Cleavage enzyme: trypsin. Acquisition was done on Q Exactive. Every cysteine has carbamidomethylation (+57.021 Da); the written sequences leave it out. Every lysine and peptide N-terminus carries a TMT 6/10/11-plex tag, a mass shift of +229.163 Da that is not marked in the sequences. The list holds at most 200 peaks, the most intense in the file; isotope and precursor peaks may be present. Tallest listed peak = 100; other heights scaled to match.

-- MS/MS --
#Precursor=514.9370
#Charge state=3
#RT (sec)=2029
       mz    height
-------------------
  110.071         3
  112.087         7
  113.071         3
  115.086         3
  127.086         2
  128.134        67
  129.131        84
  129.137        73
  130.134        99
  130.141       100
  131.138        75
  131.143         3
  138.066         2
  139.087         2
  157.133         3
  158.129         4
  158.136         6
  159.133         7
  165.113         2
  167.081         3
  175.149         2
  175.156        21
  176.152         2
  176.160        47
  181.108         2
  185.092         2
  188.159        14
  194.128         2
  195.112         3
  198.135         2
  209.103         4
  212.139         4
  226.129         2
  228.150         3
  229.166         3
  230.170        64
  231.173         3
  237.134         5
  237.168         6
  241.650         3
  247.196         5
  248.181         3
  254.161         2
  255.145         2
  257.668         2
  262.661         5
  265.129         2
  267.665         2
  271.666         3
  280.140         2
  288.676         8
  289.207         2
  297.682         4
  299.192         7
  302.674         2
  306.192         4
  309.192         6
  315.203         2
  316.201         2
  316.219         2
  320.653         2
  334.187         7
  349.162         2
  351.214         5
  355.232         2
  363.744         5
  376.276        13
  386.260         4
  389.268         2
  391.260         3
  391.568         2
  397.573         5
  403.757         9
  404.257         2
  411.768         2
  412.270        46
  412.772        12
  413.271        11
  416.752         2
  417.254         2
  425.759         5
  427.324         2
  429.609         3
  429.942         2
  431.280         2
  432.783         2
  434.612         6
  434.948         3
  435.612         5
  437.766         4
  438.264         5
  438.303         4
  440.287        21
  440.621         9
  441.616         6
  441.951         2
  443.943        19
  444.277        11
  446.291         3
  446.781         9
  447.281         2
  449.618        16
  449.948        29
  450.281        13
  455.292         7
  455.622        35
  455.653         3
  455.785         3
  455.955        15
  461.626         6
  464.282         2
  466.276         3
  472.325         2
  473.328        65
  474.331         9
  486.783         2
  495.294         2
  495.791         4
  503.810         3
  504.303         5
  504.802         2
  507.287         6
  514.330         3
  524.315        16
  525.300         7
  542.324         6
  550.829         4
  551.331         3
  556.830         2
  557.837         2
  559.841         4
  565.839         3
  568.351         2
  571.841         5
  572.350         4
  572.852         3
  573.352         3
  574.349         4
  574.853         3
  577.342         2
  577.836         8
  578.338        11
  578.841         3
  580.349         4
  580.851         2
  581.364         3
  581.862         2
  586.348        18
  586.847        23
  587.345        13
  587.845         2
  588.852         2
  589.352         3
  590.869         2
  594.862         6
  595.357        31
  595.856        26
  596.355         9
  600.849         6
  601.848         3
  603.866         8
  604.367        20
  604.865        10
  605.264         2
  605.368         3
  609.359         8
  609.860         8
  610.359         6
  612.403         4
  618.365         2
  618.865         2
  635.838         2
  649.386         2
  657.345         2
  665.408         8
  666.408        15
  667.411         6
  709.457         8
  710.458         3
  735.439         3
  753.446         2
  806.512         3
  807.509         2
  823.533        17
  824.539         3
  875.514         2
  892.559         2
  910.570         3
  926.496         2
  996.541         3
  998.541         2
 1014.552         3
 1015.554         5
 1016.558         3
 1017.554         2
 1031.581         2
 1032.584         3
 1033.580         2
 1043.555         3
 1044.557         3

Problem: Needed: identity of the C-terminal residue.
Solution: It is lysine (K).

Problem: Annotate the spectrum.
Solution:
  376.276 y1 +K
  473.328 y2 +P
  237.168 y2++
  363.744 y4++ +PR
  823.533 y5 +P
  412.270 y5++
  612.403 y3-NH3
  709.457 y4-NH3
  355.232 y4-NH3++
  806.512 y5-NH3
  403.757 y5-NH3++
  892.559 y6-H3PO4
  446.781 y6-H3PO4++
  455.292 b2-H3PO4
  228.150 b2-H3PO4++
  351.214 int(PPR)
  112.087 immonium R-NH3
  230.170 intact tag
  128.134 reporter
  129.131 reporter
  129.137 reporter
  130.134 reporter
  130.141 reporter
  131.138 reporter
  131.143 reporter
  231.173 intact tag isotope
  404.257 y5-NH3++ isotope
  412.772 y5++ isotope
  413.271 y5++ 2nd isotope
  447.281 y6-H3PO4++ isotope
  474.331 y2 isotope
  710.458 y4-NH3 isotope
  807.509 y5-NH3 isotope
  824.539 y5 isotope

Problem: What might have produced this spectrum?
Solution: S(+79.97)RS(+79.97)PPRPK
Certainty: firm, 99%